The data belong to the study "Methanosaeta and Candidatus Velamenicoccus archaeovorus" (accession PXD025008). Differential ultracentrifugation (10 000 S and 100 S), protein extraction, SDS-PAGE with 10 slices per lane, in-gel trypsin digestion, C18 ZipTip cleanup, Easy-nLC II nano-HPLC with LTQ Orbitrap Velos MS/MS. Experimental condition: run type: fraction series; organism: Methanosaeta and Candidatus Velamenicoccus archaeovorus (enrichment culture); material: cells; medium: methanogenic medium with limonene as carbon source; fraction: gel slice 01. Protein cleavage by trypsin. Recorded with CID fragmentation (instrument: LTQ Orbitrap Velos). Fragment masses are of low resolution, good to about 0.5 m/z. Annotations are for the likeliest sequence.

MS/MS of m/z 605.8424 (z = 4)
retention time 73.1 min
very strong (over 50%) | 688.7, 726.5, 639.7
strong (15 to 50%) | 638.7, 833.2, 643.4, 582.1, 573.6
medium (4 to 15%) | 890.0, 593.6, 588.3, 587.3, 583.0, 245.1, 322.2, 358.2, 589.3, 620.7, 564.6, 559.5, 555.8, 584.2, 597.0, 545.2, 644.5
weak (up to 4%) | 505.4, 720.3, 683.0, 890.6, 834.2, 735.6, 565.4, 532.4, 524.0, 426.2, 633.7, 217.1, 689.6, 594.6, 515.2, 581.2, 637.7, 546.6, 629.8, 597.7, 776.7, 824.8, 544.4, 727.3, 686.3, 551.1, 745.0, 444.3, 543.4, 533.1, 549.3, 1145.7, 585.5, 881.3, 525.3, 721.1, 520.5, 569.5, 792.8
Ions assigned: 643.4 (y(7)) | 532.4 (y(11)^2+) | 582.1 (y(12)^2+) | 638.7 (y(13)^2+) | 745.0 (y(15)^2+) | 639.7 (y(19)^3+) | 726.5 (y(21)^3+) | 245.1 (b(2)) | 358.2 (b(3)) | 505.4 (b(4)) | 833.2 (b(15)^2+) | 890.0 (b(16)^2+) | 593.6 (b(16)^3+) | 217.1 (a(2)) | 573.6 (b(10)^2+ or y(12)-NH3^2+) | 644.5 (y(7) M+1)
Rank 1: DELFGLKENVIVGHLIPAGTGLK (confidence 0.99)
Calculated mass: 2419.3475 Da
Intensity explained: 55%
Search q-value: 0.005
Residues whose order the peaks leave open: D1-E2, G5-E8, N9-V10, G13-L15, P17-K23